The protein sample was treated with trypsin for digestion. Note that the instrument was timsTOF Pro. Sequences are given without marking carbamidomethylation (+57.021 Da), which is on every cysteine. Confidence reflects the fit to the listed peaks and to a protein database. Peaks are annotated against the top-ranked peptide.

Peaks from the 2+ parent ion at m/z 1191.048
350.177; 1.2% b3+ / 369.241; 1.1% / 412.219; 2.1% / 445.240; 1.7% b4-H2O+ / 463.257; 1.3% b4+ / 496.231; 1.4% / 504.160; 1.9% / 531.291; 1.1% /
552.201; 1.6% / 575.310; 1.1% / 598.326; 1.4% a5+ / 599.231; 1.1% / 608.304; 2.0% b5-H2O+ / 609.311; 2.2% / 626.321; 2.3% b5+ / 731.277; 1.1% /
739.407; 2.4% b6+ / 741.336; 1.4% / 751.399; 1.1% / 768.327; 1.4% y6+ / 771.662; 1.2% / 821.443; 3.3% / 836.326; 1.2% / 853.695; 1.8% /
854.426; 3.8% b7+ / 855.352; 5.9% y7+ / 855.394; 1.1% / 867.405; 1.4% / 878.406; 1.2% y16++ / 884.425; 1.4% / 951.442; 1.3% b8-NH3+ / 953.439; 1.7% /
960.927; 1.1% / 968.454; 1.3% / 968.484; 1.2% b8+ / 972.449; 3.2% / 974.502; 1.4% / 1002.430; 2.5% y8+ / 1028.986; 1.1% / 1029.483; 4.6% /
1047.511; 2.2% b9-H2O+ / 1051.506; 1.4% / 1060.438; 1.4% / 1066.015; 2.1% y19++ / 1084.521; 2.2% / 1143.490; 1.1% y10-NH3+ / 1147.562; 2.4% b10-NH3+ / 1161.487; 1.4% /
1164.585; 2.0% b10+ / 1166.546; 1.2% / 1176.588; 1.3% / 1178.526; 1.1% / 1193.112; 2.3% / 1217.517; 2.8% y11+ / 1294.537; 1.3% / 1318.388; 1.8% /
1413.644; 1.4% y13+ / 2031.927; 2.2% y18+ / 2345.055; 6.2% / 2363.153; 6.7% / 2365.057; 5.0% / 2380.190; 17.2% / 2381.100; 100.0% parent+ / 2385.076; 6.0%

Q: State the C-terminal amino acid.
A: It is arginine (R).

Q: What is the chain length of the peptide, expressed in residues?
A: 21 residues long.

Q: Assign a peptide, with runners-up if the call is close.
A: YSVLYIDNPVGTGFSFTDDDR (firm, 99%)

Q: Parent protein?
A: Probable serine carboxypeptidase CPVL (cpvl, A0A8C7LQ91, Oncorhynchus mykiss), residues 152 to 172 (other genes whose proteins hold it: 2).

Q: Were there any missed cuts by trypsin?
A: No missed cleavages.

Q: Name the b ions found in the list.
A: b3, b4, b5, b6, b7, b8 and b10.

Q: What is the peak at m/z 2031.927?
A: Peak m/z 2031.927 -> y18+: the last 18 residues (LYIDNPVGTGFSFTDDDR), charge 1+.